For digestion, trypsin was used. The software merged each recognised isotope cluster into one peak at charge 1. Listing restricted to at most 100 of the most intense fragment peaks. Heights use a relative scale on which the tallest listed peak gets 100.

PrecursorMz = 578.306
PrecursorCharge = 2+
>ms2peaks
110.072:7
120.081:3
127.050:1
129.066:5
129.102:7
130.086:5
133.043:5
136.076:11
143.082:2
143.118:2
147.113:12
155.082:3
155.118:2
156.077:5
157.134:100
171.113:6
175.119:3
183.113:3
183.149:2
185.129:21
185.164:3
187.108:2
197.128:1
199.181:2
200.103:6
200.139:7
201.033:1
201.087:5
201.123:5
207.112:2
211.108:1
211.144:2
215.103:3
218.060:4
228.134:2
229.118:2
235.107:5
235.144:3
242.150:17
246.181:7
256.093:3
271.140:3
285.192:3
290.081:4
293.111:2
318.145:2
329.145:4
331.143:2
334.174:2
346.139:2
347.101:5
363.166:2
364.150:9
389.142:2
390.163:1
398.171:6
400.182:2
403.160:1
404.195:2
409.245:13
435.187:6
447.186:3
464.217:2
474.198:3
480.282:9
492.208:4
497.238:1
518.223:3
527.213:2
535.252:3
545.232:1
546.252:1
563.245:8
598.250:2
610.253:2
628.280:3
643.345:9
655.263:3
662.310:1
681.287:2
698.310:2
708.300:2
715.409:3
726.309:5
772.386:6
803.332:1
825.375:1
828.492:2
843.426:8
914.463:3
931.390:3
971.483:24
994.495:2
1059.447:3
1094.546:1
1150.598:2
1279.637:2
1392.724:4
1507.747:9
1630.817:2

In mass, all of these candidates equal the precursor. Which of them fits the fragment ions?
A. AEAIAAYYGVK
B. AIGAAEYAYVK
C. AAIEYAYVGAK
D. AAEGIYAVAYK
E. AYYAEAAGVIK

Best fit: B
The b and y ions that match come to 3 for A, 11 for B, 2 for C, 4 for D and 4 for E.

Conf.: high, 99%
Ion assignments:
129.066	int GA
129.102	y1-H2O
130.086	y1-NH3
136.076	Y immonium
143.082	int AA
143.118	int IG-CO
147.113	y1
157.134	a2
171.113	int IG
185.129	b2
200.103	int GAA
201.087	int AE
207.112	int YA-CO
235.107	int YA
242.150	b3
246.181	y2
293.111	int EY
329.145	int GAAE
334.174	int AYV
346.139	int AEY-H2O
364.150	int AEY
398.171	int YAY
409.245	y3
435.187	int AAEY
480.282	y4
497.238	int YAYV
527.213	int EYAY
643.345	y5
772.386	y6
843.426	y7
914.463	y8
971.483	y9